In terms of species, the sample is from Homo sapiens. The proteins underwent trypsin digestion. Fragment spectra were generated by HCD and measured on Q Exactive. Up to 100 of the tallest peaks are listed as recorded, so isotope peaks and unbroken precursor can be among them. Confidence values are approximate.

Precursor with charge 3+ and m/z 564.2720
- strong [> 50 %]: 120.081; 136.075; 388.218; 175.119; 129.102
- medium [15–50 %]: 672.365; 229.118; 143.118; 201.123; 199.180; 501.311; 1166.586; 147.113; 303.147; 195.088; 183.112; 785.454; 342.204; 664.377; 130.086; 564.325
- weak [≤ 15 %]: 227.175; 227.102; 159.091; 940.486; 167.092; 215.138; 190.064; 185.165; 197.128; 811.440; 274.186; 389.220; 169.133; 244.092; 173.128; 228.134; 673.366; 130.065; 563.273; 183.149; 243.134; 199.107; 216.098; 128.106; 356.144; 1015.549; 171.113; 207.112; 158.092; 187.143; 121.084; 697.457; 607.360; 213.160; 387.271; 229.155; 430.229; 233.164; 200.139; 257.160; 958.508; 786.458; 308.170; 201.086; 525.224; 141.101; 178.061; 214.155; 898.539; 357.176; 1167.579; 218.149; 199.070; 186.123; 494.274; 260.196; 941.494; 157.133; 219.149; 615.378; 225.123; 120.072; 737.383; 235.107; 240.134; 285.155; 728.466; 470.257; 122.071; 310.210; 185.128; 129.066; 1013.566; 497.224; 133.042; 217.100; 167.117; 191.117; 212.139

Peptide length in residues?
Number of residues: 13.

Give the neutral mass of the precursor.
A neutral mass of 1689.794 Da follows from (m/z − 1.00728) × 3.

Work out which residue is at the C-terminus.
Residue: arginine (R).

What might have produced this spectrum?
(cam)-C(cam)LGHPEEFYNLVR
Conf.: 85%
Also possible: other (15%)

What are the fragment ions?
120.081 imm F, 136.075 imm Y, 175.119 y1, 501.311 y4, 1166.586 y9, 303.147 a2, 664.377 y5, 940.486 y7, 190.064 a1, 811.440 y6, 274.186 y2, 356.144 int PEE, 158.092 y1-NH3, 121.084 imm F M+1, 387.271 y3, 257.160 y2-NH3, 308.170 int LGH, 525.224 b4, 941.494 y7 M+1, 737.383 y12(2+), 497.224 a4, 133.042 imm C(cam)